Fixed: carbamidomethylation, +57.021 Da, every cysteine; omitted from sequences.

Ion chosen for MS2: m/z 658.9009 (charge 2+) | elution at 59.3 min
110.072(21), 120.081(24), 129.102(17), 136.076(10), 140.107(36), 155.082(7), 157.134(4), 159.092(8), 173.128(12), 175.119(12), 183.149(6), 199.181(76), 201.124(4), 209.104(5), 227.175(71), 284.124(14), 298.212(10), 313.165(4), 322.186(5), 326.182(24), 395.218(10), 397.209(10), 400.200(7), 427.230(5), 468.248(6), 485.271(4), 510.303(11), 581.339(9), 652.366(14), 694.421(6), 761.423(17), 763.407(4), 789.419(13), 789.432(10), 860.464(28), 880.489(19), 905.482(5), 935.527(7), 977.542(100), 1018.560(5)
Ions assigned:
mz,ion
110.072,Imm-H
155.082,PG internal
199.181,a2
209.104,HA internal
227.175,b2
284.124,PGE internal
322.186,K[+56.0262]H internal
326.182,y3
397.209,LPGE internal
468.248,PGELA internal
510.303,y4
581.339,y5
652.366,PGELAK[+56.0262] internal
694.421,y6
880.489,y8
977.542,y9
Top candidate: LILPGELAK[+56.0262]HAV
Chance of being right: 0.60
Alternative assignments: LLLPGELAK[+56.0262]HAV (prob. 0.30)
Leucine and isoleucine cannot be told apart here.
Observed mass: 1315.787 Da

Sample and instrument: The proteins underwent trypsin digestion. Spectrometer: Q Exactive HF.